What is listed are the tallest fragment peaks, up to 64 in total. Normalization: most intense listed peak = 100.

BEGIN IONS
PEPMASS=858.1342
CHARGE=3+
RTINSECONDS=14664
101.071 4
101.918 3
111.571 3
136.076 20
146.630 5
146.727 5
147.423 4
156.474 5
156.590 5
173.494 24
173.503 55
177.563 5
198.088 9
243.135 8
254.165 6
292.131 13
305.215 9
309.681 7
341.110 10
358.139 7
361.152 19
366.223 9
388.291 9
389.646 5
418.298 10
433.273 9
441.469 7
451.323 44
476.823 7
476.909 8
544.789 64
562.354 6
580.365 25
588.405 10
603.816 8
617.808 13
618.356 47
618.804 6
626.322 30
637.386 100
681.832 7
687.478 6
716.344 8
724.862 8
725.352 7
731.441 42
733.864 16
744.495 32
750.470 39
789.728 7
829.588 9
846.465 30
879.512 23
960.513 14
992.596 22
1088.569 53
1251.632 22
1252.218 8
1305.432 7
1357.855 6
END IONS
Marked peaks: 451.323 is y1; 580.365 is y2; 637.386 is y3; 750.470 is y4; 879.512 is y5; 992.596 is y6; 433.273 is b1; 618.356 is b3; 731.441 is b4; 846.465 is b5; 960.513 is b6; 1088.569 is b7; 1251.632 is b8; 562.354 is y2-H2O; 243.135 is int. LE; 292.131 is int. QY; 358.139 is int. DNQ; 101.071 is immonium Q; 136.076 is immonium Y; 305.215 is cleaved tag
Top hit: [TMTpro]-QGQIDNQYQSLLELGEK[TMTpro] selected as M+1 (confidence 90%)
Modified residues: a TMTpro tag on the N-terminus and a TMTpro tag on K17 | Elemental formula: C100[13C]14H185N25[15N]4O37 | Cleavages seen: 13 of 16

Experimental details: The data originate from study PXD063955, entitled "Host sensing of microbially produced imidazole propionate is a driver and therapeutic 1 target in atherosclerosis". Source organism: Mus musculus. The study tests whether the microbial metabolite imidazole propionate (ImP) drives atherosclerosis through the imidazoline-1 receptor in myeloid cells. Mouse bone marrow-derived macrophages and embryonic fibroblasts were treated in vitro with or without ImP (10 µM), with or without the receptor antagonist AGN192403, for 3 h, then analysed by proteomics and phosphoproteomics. The protease used was trypsin. Mass spectrometer Orbitrap Fusion, fragmentation HCD.